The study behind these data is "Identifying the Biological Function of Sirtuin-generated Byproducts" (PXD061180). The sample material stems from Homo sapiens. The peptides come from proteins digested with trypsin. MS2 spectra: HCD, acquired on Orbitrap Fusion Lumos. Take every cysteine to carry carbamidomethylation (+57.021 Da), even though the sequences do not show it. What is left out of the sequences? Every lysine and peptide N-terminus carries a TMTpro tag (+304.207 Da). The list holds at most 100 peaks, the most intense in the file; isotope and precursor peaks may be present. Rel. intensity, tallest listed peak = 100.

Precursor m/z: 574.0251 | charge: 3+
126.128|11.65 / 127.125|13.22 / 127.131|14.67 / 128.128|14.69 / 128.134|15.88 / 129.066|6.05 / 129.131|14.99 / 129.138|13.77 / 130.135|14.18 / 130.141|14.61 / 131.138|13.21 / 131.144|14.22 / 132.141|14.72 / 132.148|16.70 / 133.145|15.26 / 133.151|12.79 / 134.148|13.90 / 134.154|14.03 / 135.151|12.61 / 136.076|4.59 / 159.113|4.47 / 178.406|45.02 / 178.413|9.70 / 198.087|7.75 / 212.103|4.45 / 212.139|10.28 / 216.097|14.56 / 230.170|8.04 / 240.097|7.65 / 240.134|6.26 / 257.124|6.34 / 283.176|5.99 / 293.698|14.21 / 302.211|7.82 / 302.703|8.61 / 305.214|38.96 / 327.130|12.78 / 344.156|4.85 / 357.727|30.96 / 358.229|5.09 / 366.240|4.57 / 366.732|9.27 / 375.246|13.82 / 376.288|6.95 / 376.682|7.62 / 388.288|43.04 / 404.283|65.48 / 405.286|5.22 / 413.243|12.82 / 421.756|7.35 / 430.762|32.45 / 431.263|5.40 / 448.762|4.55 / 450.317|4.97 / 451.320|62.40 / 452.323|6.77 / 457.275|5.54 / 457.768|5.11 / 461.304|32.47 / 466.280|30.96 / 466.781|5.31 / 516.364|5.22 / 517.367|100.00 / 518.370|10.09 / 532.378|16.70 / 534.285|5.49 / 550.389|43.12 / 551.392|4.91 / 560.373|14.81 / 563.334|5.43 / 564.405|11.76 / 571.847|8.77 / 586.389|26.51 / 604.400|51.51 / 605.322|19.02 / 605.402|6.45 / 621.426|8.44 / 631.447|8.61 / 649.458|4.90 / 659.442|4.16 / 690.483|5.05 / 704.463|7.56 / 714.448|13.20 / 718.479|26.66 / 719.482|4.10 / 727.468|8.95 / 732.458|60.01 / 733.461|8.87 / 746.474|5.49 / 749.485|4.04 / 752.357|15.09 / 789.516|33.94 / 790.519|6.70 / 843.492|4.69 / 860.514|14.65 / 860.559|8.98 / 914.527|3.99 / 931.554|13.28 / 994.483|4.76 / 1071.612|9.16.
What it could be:
1) VLSQQAAS[Dehydrated]VVK: 90%
Modifications: dehydration on S8
Elemental formula: C65[13C]14H136N16[15N]4O21
Precursor mass error: -0.3 ppm
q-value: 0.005
Protein: Adenylosuccinate lyase (ADSL, P30566)
Position in protein: 405-415
Ions assigned: 451.32 = y1; 550.39 = y2; 649.46 = y3; 718.48 = y4; 789.52 = y5; 860.56 = y6; 404.28 = b1; 517.37 = b2; 604.40 = b3; 732.46 = b4; 860.51 = b5; 931.55 = b6; 1071.61 = b8; 532.38 = y2-H2O; 631.45 = y3-H2O; 586.39 = b3-H2O; 714.45 = b4-H2O; 843.49 = b5-NH3; 914.53 = b6-NH3; 376.29 = a1; 704.46 = a4; 198.09 = int. SQ-H2O; 212.10 = int. AAS[Dehydrated]; 216.10 = int. SQ; 240.13 = int. AS[Dehydrated]V; 257.12 = int. QQ; 344.16 = int. SQQ; 305.21 = whole tag; 126.13 = reporter ion; 127.13 = reporter ion; 127.13 = reporter ion; 128.13 = reporter ion; 128.13 = reporter ion; 129.13 = reporter ion; 129.14 = reporter ion; 130.14 = reporter ion; 130.14 = reporter ion; 131.14 = reporter ion; 131.14 = reporter ion; 132.14 = reporter ion; 132.15 = reporter ion; 133.15 = reporter ion; 133.15 = reporter ion; 134.15 = reporter ion; 134.15 = reporter ion; 135.15 = reporter ion; 405.29 = b1 iso1; 452.32 = y1 iso1; 518.37 = b2 iso1; 551.39 = y2 iso1; 605.40 = b3 iso1; 719.48 = y4 iso1; 733.46 = b4 iso1; 790.52 = y5 iso1